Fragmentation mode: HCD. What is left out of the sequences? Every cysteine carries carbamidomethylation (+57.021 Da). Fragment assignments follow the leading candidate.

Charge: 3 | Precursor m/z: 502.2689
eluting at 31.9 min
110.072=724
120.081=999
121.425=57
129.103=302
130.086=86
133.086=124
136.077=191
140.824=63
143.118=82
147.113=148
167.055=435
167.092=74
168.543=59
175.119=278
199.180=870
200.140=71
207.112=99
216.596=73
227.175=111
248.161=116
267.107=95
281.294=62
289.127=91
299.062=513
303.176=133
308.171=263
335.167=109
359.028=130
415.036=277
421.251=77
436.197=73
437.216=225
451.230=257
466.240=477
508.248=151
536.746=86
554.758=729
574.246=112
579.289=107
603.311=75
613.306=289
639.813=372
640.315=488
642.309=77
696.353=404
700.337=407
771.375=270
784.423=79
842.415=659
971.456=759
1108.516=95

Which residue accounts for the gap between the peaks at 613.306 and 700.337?
Here the gap is 87.031, a match for serine (S) with its residue mass of 87.032.

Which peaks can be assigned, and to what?
175.119 [y1 +R]; 303.176 [y2 +Q]; 466.240 [y3 +Y]; 613.306 [y4 +F]; 700.337 [y5 +S]; 771.375 [y6 +A]; 842.415 [y7 +A]; 971.456 [y8 +E]; 1108.516 [y9 +H]; 554.758 [y9++]; 639.813 [y11++ +GL]; 696.353 [y12++ +L]; 227.175 [b2 +LL]; 199.180 [a2]; 267.107 [internal HE]; 308.171 [internal GLH]; 437.216 [internal GLHE]; 451.230 [internal LHEA]; 110.072 [Imm-H]; 120.081 [Imm-F]; 136.077 [Imm-Y]; 640.315 [y11++ isotope]

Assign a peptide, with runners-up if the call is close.
  LLGLHEAASFYQR [secure]

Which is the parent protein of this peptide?
Transmembrane protein 33 (TMEM33, P57088), residues 45 to 57.

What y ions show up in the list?
y1, y2, y3, y4, y5, y6, y7, y8, y9, y11 and y12.